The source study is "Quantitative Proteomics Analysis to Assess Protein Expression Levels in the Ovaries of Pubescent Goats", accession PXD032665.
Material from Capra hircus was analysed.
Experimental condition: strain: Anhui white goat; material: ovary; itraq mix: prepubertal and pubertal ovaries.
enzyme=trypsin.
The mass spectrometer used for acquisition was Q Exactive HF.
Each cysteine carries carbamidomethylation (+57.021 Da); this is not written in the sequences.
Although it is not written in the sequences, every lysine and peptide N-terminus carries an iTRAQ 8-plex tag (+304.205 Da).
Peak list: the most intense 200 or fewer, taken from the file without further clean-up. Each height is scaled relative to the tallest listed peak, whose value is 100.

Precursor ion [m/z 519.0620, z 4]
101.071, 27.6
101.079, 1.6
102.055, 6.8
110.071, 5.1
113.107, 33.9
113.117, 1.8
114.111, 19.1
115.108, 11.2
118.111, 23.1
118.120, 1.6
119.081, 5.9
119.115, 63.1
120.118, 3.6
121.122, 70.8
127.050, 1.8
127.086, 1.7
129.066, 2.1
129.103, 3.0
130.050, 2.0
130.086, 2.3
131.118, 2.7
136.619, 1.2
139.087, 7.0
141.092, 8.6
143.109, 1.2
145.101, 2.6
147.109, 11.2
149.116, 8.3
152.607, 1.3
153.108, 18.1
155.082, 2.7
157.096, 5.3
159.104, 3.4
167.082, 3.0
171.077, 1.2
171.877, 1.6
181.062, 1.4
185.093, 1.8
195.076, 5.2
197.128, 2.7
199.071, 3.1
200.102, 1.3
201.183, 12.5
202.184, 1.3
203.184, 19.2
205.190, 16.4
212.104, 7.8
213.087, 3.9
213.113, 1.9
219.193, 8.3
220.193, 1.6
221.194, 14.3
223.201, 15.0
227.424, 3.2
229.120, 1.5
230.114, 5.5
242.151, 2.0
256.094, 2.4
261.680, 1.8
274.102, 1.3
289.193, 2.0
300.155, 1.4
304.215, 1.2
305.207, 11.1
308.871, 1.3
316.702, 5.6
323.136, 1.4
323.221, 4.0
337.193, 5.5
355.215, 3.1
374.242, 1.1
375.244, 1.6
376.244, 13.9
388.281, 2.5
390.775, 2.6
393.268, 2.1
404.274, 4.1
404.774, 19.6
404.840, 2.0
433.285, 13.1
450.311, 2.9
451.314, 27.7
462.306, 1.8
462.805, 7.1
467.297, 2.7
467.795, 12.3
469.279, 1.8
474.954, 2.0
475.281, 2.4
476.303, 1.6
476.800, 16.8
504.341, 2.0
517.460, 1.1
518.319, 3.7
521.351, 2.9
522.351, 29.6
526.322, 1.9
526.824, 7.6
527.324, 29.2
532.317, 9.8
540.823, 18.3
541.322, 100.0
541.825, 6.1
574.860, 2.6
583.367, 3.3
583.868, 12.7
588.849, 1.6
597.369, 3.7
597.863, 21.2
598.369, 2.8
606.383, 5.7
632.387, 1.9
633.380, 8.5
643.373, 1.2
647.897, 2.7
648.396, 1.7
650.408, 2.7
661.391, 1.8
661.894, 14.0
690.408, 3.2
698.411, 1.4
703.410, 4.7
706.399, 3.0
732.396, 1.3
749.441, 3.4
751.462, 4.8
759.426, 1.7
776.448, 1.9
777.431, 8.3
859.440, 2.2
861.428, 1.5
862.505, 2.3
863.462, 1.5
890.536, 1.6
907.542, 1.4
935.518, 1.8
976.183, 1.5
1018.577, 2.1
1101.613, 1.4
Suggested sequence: AKGSELQTQAK (prob. 0.99)
Elemental formula: C69[13C]21H157N24[15N]3O27
Error: -8.1 ppm
Explained intensity: 56%
Cleavages seen: 10 of 10
Neutral mass: 2072.219 Da
Stretches of unproven order: none
Ions assigned: 451.314 [y1+]; 522.351 [y2+]; 261.680 [y2++]; 650.408 [y3+]; 751.462 [y4+]; 376.244 [b1+]; 404.774 [b2++]; 433.285 [b3++]; 476.800 [b4++]; 541.322 [b5++]; 597.863 [b6++]; 661.894 [b7++]; 776.448 [b9++]; 504.341 [y2-H2O+]; 633.380 [y3-NH3+]; 467.795 [b4-H2O++]; 532.317 [b5-H2O++]; 703.410 [b8-H2O++]; 200.102 [QA internal]; 274.102 [GSE internal]; 706.399 [KGSE internal]; 101.071 [imm(Q)]; 102.055 [imm(E)]; 113.107 [tag reporter]; 113.117 [tag reporter]; 114.111 [tag reporter]; 115.108 [tag reporter]; 118.111 [tag reporter]; 118.120 [tag reporter]; 119.115 [tag reporter]; 120.118 [tag reporter]; 121.122 [tag reporter]; 541.825 [b5++ iso1]; 598.369 [b6++ iso1]